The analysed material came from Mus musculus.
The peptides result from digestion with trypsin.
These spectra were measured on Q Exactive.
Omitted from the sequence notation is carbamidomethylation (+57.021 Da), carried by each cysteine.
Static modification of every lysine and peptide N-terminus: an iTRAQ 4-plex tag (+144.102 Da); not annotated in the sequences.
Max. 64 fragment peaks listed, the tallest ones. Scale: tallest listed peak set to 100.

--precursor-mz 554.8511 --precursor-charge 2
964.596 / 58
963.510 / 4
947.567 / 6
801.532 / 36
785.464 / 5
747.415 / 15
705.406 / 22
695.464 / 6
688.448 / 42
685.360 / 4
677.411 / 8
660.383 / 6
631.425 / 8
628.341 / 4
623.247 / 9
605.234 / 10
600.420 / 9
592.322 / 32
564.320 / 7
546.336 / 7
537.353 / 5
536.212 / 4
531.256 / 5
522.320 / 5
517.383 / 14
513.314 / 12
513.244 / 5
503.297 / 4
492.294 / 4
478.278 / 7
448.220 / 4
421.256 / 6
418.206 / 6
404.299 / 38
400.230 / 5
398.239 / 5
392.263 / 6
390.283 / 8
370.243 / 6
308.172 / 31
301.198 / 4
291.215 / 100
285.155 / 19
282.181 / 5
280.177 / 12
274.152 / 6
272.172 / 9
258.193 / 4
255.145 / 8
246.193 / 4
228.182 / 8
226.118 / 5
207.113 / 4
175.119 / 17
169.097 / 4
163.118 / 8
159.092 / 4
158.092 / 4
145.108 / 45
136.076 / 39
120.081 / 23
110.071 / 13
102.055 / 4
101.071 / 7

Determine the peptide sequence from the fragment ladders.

Charge 2+ and m/z 554.8511 put the neutral mass of the precursor at 1107.688 Da.

y ladder, read from the C-terminal end, beginning with water plus a proton (19.018):
y1 291.215: +272.197 = K(+144.10)
y2 404.299: +113.084 = L/I
y3 517.383: +113.084 = L/I
y4 631.425: +114.042 = N
y5 688.448: +57.023 = G
y6 801.532: +113.084 = L/I
Gap between the last y ion and the whole peptide (MH+): 307.16 = Y with the terminal +144.10

b ladder from the N-terminus, baseline proton = 1.007:
b1 308.172: +307.165 = Y with the terminal +144.10
b2 421.256: +113.084 = L/I
b3 478.278: +57.022 = G
b4 592.322: +114.044 = N
b5 705.406: +113.084 = L/I
Final b -> MH+ less water: 385.28 = a gap that could be K(+144.10) + L/I

Match = YLGNLIK, mass (calc.) = 1107.690 Da. The mass differences alone cannot distinguish L from I.

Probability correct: 99%
Ions assigned:
y1 291.215
y2 404.299
y3 517.383
y4 631.425
y5 688.448
y6 801.532
b1 308.172
b2 421.256
b3 478.278
b4 592.322
b5 705.406
a1 280.177
a5 677.411
prec-17^2 546.336
int LGN 285.155
int LGNL 398.239
Imm-Y 136.076
tag ion 145.108